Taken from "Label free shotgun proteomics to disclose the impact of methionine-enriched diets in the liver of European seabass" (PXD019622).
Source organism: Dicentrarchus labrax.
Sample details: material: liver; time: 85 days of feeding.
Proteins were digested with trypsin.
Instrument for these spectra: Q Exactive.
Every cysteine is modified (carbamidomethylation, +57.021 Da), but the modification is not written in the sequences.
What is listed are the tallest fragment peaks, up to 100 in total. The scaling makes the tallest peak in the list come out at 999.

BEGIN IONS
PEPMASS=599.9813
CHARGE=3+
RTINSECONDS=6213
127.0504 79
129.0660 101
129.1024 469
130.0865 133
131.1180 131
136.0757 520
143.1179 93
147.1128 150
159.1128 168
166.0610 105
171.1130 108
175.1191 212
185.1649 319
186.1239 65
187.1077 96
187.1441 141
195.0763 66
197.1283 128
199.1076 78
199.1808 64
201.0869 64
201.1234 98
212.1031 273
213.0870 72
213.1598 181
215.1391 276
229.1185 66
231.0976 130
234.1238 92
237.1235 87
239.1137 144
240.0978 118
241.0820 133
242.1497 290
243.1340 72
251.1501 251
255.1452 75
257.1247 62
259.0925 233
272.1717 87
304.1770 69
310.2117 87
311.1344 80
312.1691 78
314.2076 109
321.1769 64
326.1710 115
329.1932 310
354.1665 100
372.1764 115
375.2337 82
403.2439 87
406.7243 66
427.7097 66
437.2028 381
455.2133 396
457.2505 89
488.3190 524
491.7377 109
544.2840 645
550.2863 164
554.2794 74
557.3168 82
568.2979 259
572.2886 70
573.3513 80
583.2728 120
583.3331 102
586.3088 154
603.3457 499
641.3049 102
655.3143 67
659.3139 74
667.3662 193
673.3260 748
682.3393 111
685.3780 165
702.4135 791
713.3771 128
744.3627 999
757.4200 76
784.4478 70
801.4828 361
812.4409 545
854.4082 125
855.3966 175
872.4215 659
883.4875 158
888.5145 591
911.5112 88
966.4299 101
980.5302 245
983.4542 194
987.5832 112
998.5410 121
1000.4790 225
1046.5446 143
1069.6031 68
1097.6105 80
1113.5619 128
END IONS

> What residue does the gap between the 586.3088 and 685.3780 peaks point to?
The match is valine (V): gap 99.0692, residue mass 99.0684.

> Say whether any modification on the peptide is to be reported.
None.

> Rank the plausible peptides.
EELTLVLQQAESQGPR
Assignment confidence: 99%
Also possible: n/a

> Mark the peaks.
744.3627 (y7) | 673.3260 (y6) | 872.4215 (y8) | 544.2840 (y5) | 455.2133 (b4-H2O) | 329.1932 (y3) | 568.2979 (b5-H2O) | 259.0925 (b2) | 1000.4790 (y9) | 175.1191 (y1) | 983.4542 (y9-NH3) | 667.3662 (b6-H2O) | 855.3966 (y8-NH3) | 685.3780 (b6) | 586.3088 (b5) | 241.0820 (b2-H2O) | 231.0976 (a2) | 1113.5619 (y10) | 854.4082 (y8-H2O) | 372.1764 (b3) | 314.2076 (int. TLV) | 491.7377 (y9-H2O++) | 354.1665 (b3-H2O) | 457.2505 (y4) | 272.1717 (y2) | 312.1691 (y3-NH3) | 255.1452 (y2-NH3) | 655.3143 (y6-H2O) | 427.7097 (y8-H2O++)

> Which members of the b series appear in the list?
b2, b3, b5 and b6.